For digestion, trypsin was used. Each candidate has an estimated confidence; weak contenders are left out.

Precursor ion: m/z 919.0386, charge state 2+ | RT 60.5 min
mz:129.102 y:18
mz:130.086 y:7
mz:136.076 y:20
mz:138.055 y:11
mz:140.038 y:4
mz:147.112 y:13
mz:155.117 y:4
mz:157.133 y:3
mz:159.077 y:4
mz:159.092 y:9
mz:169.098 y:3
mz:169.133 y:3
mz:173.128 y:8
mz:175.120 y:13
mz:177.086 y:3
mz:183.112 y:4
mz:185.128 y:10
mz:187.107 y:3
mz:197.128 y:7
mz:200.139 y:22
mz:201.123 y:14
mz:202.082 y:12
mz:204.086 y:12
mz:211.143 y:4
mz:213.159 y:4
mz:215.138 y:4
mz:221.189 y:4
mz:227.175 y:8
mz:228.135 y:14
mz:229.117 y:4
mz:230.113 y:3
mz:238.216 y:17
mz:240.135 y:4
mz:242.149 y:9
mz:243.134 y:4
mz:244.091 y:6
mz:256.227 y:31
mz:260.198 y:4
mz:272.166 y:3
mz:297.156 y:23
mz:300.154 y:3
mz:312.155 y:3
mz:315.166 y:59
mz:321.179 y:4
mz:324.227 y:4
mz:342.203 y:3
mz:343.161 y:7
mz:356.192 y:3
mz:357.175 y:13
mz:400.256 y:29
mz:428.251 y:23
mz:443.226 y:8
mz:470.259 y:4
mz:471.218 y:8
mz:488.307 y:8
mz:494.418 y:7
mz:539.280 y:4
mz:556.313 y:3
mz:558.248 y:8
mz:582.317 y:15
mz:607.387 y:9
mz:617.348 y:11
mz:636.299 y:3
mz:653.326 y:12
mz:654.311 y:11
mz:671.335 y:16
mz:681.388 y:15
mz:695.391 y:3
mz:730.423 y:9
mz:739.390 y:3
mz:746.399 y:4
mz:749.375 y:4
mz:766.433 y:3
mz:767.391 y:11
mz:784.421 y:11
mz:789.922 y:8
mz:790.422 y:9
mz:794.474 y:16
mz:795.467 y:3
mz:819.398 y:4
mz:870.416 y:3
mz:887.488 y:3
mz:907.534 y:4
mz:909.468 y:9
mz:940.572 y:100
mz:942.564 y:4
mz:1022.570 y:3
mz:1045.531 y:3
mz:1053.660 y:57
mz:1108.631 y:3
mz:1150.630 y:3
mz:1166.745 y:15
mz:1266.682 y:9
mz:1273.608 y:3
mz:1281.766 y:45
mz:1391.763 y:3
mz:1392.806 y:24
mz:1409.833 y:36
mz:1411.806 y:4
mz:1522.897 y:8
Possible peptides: {"ISNIQDILPLLEEVLK": "99%"}
Error: +1.0 ppm
Intensity explained: 68%
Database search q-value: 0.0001
Observed mass: 1836.063 Da
Residues the ladder does not order: I1-S2, P9-L10, E13-V14
Peak labels: 129.102 (y1-H2O), 130.086 (y1-NH3), 147.112 (y1), 173.128 (a2), 183.112 (b2-H2O), 200.139 (NI-CO internal), 201.123 (b2), 202.082 (SN internal), 211.143 (LP internal), 213.159 (VL internal), 215.138 (LE-CO internal), 227.175 (IL internal), 228.135 (NI internal), 229.117 (DI internal), 242.149 (IQ internal), 243.134 (LE internal), 244.091 (QD internal), 260.198 (y2), 297.156 (b3-H2O), 315.166 (b3), 324.227 (ILP internal), 342.203 (DIL internal), 356.192 (NIQ internal), 357.175 (IQD internal), 400.256 (a4), 428.251 (b4), 443.226 (SNIQ internal), 470.259 (IQDI internal), 471.218 (NIQD internal), 488.307 (y4), 539.280 (b5-NH3), 556.313 (b5), 582.317 (PLLEE internal), 617.348 (y5), 653.326 (b6-H2O), 654.311 (b6-NH3), 671.335 (b6), 730.423 (y6), 767.391 (b7-NH3), 784.421 (b7), 940.572 (y8), 1053.660 (y9), 1166.745 (y10), 1281.766 (y11), 1392.806 (y12-NH3), 1409.833 (y12), 1522.897 (y13)